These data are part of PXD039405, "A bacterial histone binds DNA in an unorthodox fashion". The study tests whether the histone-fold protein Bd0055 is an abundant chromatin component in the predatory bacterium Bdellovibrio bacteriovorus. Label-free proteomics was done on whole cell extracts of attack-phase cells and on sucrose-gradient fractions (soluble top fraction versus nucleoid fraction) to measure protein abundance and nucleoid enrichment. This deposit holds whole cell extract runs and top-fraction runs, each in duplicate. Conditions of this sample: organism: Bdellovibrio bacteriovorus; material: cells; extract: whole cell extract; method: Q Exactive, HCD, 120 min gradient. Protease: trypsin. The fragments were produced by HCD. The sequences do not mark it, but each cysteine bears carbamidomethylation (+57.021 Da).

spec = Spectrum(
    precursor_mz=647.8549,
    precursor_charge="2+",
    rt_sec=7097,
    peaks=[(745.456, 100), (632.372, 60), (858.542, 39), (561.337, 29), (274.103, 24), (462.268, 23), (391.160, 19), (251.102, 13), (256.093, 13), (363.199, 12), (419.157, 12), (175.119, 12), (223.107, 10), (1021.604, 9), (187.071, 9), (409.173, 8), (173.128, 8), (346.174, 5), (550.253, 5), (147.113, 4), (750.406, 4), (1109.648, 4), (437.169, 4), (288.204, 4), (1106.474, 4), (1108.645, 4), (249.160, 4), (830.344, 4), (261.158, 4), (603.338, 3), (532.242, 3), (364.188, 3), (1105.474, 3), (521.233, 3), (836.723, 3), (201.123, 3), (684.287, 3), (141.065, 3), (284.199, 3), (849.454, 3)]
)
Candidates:
  ADSYILAVVTSR - confident
Calculated monoisotopic mass: 1293.6929 Da | Precursor error: +1.8 ppm | Residues whose order the peaks leave open: A1-D2, T10-S11
Annotation:
173.128 → VT-CO internal
175.119 → y1+
187.071 → b2+
201.123 → VT internal
223.107 → SY-CO internal
251.102 → SY internal
256.093 → b3-H2O+
274.103 → b3+
284.199 → LAV internal
346.174 → y3-NH3+
363.199 → y3+
364.188 → SYI internal
409.173 → a4+
419.157 → b4-H2O+
437.169 → b4+
462.268 → y4+
532.242 → b5-H2O+
550.253 → b5+
561.337 → y5+
632.372 → y6+
745.456 → y7+
858.542 → y8+
1021.604 → y9+
1108.645 → y10+
1109.648 → y10+ isotope